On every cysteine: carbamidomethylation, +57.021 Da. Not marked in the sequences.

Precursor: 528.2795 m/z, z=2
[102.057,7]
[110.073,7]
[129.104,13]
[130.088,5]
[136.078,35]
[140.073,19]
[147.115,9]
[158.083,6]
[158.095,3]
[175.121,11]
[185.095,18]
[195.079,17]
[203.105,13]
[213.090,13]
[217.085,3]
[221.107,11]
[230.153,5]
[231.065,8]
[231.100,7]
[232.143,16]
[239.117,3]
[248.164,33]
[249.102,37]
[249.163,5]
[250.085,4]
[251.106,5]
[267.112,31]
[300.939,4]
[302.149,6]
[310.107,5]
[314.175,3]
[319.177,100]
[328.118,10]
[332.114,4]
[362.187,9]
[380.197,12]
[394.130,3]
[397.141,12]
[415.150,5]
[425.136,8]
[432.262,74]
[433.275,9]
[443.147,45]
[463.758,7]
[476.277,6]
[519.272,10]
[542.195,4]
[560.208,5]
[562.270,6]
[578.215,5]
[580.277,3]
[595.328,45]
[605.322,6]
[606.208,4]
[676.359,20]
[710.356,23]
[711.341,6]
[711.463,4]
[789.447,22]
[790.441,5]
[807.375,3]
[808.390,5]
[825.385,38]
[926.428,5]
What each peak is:
  147.115 y1 +K
  248.164 y2 +T
  476.277 y4 +LD
  605.322 y5 +E
  676.359 y6 +A
  789.447 y7 +L
  463.758 y8 2+ +H
  267.112 b2 +EH
  380.197 b3 +L
  580.277 b5 +AE
  808.390 b7 +LD
  129.104 y1-H2O
  130.088 y1-NH3
  230.153 y2-H2O
  249.102 b2-H2O
  362.187 b3-H2O
  562.270 b5-H2O
  102.057 a1
  239.117 a2
  519.272 parent-H2O 2+
  314.175 internal-LAE
  110.073 imm. H
Match: EHLAELDTK
Reliability: 99%
Modifications: none; Formula: C45H74N12O17; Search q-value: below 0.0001; Taxon: Carnobacterium divergens; Residues the ladder does not order: L6-D7
Apparently also in the isolation window: ETDDYISGR [z=2] - y1 175.121, b2 231.100, y2 232.143, y3 319.177, y4 432.262, y5 595.328, y6 710.356, y7 825.385, y8 926.428

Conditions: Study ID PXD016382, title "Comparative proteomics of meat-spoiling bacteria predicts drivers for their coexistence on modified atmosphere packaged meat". The digestion used trypsin. Spectra were acquired by HCD fragmentation; the instrument was Q Exactive HF-X.